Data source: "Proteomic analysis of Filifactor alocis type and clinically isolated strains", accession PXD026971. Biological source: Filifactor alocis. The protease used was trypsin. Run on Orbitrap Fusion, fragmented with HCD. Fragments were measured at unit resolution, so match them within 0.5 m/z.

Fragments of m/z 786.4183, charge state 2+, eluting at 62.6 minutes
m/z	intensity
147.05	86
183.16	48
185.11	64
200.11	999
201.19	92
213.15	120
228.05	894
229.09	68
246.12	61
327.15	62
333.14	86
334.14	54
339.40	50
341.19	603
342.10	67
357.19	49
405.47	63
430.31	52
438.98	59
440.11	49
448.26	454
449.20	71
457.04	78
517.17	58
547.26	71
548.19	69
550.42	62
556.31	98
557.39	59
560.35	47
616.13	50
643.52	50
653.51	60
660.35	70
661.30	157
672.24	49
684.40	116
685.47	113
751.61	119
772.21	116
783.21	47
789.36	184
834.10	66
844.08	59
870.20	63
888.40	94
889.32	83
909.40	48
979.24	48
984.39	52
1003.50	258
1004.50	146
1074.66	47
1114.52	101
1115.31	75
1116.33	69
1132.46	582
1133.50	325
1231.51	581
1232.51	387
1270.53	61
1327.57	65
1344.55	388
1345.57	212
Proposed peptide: NIIVEDVQNVDSVK (very strong)
Mods: none | Protein's organism: Filifactor alocis
Annotated peaks: 147.05 y1; 246.12 y2; 333.14 y3; 448.26 y4; 547.26 y5; 661.30 y6; 789.36 y7; 888.40 y8; 1003.50 y9; 1132.46 y10; 1231.51 y11; 1344.55 y12; 228.05 b2; 341.19 b3; 684.40 b6; 1114.52 y10-H2O; 1327.57 y12-NH3; 200.11 a2; 449.20 y4 iso1; 1004.50 y9 iso1; 1133.50 y10 iso1; 1232.51 y11 iso1; 1345.57 y12 iso1